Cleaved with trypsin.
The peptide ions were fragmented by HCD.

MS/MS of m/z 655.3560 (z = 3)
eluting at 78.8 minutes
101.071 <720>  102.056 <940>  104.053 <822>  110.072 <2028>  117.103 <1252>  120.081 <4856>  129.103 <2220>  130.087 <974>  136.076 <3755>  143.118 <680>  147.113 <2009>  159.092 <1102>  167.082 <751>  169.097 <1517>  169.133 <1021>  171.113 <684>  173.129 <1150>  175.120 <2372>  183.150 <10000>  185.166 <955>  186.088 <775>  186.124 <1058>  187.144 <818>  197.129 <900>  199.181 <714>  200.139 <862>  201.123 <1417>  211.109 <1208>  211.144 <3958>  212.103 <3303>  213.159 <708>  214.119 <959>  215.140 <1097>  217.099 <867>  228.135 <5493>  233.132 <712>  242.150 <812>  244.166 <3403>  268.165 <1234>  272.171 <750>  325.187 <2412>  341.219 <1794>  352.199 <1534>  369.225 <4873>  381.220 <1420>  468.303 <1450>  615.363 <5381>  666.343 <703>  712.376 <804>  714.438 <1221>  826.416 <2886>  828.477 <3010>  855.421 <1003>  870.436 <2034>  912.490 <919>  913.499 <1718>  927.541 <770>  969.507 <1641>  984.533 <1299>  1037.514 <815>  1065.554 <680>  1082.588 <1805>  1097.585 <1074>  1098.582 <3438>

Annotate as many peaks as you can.
y1 +R = 175.12 | y2 +P = 272.17 | y3 +P = 369.23 | y5 +FV = 615.36 | y6 +V = 714.44 | y7 +N = 828.48 | y8 +V = 927.54 | b2 +IP = 211.14 | b7 = 712.38 | b8 +N = 826.42 | b10 +PN = 1037.51 | y3-NH3 = 352.20 | a2 = 183.15 | int AVA = 242.15 | int PAV = 268.17 | E immonium = 102.06 | M immonium = 104.05 | F immonium = 120.08

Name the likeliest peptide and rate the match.
1. IPAVAEMNPNVNVFVPPR (prob. 0.99)

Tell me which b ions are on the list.
b2, b7, b8 and b10.

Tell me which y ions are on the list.
y1, y2, y3, y5, y6, y7 and y8.

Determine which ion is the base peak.
The ion a2 gives the peak at m/z 183.150; it corresponds to the first 2 residues (IP), charge 1+, minus CO.